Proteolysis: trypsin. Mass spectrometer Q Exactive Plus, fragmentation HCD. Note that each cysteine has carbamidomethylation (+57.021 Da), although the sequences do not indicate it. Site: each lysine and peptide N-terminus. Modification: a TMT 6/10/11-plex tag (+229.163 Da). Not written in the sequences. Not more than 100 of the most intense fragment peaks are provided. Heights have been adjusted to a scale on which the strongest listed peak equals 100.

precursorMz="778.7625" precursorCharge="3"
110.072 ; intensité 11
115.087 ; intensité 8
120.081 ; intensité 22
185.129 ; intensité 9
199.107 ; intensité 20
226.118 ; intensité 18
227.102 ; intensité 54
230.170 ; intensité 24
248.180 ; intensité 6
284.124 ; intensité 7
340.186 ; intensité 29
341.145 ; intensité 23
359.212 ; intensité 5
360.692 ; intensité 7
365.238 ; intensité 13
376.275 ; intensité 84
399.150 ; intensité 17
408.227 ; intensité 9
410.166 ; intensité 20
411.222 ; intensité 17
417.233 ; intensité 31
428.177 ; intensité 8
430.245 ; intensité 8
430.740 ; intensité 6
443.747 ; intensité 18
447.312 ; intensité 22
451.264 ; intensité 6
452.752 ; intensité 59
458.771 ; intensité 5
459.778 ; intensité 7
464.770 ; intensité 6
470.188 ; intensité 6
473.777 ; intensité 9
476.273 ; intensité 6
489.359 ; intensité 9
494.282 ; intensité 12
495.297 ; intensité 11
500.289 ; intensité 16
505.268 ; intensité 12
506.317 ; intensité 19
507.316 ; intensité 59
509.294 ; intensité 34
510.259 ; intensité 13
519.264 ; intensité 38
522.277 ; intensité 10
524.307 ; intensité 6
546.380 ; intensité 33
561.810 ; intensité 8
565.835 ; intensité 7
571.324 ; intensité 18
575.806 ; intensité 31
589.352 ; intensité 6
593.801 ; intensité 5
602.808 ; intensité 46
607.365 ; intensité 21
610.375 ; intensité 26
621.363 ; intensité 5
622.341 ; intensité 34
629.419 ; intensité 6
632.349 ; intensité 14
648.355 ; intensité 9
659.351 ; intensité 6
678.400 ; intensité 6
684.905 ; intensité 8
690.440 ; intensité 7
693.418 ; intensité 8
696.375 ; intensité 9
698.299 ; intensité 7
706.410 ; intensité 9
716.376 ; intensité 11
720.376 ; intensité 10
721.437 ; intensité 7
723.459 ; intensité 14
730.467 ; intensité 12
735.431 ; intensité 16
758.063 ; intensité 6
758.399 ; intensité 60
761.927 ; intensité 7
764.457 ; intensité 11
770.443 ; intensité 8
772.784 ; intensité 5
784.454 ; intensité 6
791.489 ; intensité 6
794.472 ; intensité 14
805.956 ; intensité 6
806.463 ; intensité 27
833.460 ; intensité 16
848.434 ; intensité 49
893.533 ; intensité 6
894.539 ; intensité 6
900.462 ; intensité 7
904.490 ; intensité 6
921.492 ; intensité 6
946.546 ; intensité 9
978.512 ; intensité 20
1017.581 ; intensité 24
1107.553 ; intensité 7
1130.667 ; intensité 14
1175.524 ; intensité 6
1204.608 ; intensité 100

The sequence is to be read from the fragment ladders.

The precursor ion at m/z 778.7625 carries charge 3+, so its neutral mass is 2333.266 Da.

y ions: C-terminus first, starting mass water plus a proton (19.018):
y1 376.275: +357.257 = K(+229.16)
y2 507.316: +131.041 = M
y3 622.341: +115.025 = D
y4 735.431: +113.090 = L/I
y5 806.463: +71.032 = A
y6 921.492: +115.029 = D
y7 978.512: +57.020 = G
y8 1107.553: +129.041 = E
y9 1204.608: +97.055 = P
Subtract the last y ion from the whole peptide (MH+): 1129.66 = residues not identified by this step

b series (read from the N-terminus; start 1.007, a proton):
b2 506.317: +505.310 = maybe L/I + Y, after taking off the terminal +229.16; order not shown
b3 607.365: +101.048 = T
b5 833.460: +226.095 = maybe E + P; order not shown
b6 946.546: +113.086 = L/I
b7 1017.581: +71.035 = A
b8 1130.667: +113.086 = L/I

Together the steps give <505.310>T<226.095>LALPEGDALDMK, with each open stretch written as its mass. Read L as L or I.

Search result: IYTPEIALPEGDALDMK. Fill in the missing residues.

The gap of 505.310 is (+229.16)-IY, calculated 505.310.
The gap of 226.095 is PE, calculated 226.095.
Its calculated mass is 2333.259 Da, and the precursor gives 2333.266.

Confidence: 0.99
Ion assignments:
230.170 → cleaved tag
284.124 → int. PEG
340.186 → int. PEI
359.212 → y4-H2O^2
376.275 → y1
399.150 → int. PEGD
411.222 → int. PEIA
470.188 → int. PEGDA
506.317 → b2
507.316 → y2
524.307 → int. PEIAL
589.352 → b3-H2O
593.801 → y9-H2O^2
602.808 → y9^2
607.365 → b3
621.363 → int. PEIALP
622.341 → y3
659.351 → y10^2
735.431 → y4
806.463 → y5
833.460 → b5
921.492 → y6
946.546 → b6
978.512 → y7
1017.581 → b7
1107.553 → y8
1130.667 → b8
1204.608 → y9